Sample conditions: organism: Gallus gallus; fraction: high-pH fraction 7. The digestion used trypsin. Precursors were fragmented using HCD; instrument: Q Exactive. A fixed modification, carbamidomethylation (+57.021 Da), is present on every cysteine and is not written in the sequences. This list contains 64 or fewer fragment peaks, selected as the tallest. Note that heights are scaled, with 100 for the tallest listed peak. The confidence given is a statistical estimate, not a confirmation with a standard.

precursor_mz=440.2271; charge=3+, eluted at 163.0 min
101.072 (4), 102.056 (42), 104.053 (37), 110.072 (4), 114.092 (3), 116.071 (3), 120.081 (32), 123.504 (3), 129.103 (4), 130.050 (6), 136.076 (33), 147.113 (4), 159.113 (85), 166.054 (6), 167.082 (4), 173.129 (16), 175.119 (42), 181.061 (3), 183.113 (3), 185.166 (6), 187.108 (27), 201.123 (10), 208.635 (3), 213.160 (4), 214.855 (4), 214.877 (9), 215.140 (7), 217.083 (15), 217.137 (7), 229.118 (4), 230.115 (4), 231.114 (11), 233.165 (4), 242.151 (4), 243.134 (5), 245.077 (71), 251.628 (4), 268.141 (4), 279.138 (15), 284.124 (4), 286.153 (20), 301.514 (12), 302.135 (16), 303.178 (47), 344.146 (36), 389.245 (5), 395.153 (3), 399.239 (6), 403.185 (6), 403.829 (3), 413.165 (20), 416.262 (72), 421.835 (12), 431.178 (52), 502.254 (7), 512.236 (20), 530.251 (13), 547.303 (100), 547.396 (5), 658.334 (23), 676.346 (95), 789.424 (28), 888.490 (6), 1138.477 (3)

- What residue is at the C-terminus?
  R = arginine.

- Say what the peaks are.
  101.07 (immonium Q), 102.06 (immonium E), 104.05 (immonium M), 159.11 (a2), 175.12 (y1), 185.17 (internal VL-CO), 187.11 (b2), 201.12 (internal EV-CO), 208.64 (y3²⁺), 213.16 (internal VL), 215.14 (internal LE-CO), 217.08 (internal DE-CO), 229.12 (internal EV), 242.15 (internal LQ), 243.13 (internal LE), 245.08 (internal DE), 284.12 (b3-H2O), 286.15 (y2-NH3), 302.14 (b3), 303.18 (y2), 344.15 (internal VDE), 399.24 (y3-NH3), 403.19 (a4), 413.17 (b4-H2O), 416.26 (y3), 431.18 (b4), 502.25 (a5), 512.24 (b5-H2O), 530.25 (b5), 547.30 (y4), 658.33 (y5-H2O), 676.35 (y5), 789.42 (y6)

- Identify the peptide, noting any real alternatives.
  SVDEVLEMLQR
Confidence: very high

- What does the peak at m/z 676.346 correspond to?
  The peak at m/z 676.346 comes from y5, that is, the last 5 residues (EMLQR), charge 1+.

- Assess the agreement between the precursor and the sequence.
  Taking 440.2272 as the calculated m/z, the error equals -0.3 ppm.

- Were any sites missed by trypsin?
  The peptide contains none.